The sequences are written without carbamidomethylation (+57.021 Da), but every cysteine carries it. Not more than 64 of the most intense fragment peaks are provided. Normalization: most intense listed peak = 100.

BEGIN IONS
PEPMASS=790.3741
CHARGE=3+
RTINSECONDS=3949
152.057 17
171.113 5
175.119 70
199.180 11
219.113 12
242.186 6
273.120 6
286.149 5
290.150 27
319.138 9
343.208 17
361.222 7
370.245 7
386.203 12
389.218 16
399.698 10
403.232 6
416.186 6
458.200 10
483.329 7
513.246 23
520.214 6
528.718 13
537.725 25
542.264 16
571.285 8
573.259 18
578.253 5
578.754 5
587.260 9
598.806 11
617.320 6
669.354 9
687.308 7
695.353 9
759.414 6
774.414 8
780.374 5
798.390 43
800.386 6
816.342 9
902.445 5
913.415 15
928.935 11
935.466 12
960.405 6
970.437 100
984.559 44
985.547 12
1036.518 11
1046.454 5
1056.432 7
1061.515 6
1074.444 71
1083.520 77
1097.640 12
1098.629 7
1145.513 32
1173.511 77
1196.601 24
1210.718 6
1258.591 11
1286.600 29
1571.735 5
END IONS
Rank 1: EADRSQEGSGGVILGDERPPHY, 99%
Molecular formula: C99H153N31O37; Calculated monoisotopic mass: 2368.1044 Da; Mass error: -1.6 ppm; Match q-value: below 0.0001; Source protein: SlyX protein, putative (SPO0665, Q5LVN5); Residues: 43-64; Measured neutral mass: 2368.100 Da
Marked peaks: 319.138 y2 | 513.246 y4 | 798.390 y6 | 399.698 y6 2+ | 913.415 y7 | 970.437 y8 | 1083.520 y9 | 542.264 y9 2+ | 1196.601 y10 | 598.806 y10 2+ | 687.308 b6 | 816.342 b7 | 960.405 b9 | 1074.444 b11 | 537.725 b11 2+ | 1173.511 b12 | 587.260 b12 2+ | 1286.600 b13 | 1571.735 b16 | 928.935 b18 2+ | 780.374 y6-H2O | 1056.432 b11-H2O | 528.718 b11-H2O 2+ | 578.253 b12-H2O 2+ | 1046.454 a11 | 1145.513 a12 | 171.113 int LG | 286.149 int ER | 458.200 int GDER | 578.754 b12-H2O 2+ isotope

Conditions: Organisms in this study: Alteromonas macleodii and Ruegeria pomeroyi DSS-3. For digestion, trypsin was used. The mass spectrometer used for acquisition was Orbitrap Fusion.